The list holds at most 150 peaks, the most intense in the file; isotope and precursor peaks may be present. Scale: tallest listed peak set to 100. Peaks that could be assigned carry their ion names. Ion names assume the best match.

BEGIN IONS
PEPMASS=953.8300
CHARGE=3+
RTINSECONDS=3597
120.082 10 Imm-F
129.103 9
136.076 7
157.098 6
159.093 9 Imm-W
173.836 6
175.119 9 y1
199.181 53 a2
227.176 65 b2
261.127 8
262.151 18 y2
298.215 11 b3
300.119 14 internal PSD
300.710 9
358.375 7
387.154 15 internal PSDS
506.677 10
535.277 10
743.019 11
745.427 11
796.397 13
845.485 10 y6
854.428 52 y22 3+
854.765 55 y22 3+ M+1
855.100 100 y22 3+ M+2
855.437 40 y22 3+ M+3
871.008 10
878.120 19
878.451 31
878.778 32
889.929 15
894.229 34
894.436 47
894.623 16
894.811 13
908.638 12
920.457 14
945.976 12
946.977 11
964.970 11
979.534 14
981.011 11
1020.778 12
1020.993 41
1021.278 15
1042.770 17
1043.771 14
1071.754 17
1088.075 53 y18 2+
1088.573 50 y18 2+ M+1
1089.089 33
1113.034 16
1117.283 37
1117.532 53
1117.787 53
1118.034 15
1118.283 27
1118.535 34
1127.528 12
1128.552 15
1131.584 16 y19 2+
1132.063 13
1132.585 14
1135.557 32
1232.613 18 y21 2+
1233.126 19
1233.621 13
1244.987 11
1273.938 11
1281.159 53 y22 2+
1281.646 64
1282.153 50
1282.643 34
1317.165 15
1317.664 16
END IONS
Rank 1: LLAPSDSPEWLSFDVTGVVRQWLSR isolated at M+1
Match confidence: 90%
PTMs: none; Formula: C131H200N34O38; Monoisotopic mass: 2857.4763 Da; Matched intensity: 37%; Cleavages seen: 8 of 24; Source protein: Transforming growth factor beta-1 proprotein (TGFB1, P01137); Location: 186-210; Species: Homo sapiens; Stretches of unproven order: S5-D6, P8-V19, R20-L23

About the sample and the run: Taxon: Homo sapiens. Proteins were subjected to digestion with trypsin. Fragmentation was carried out by HCD.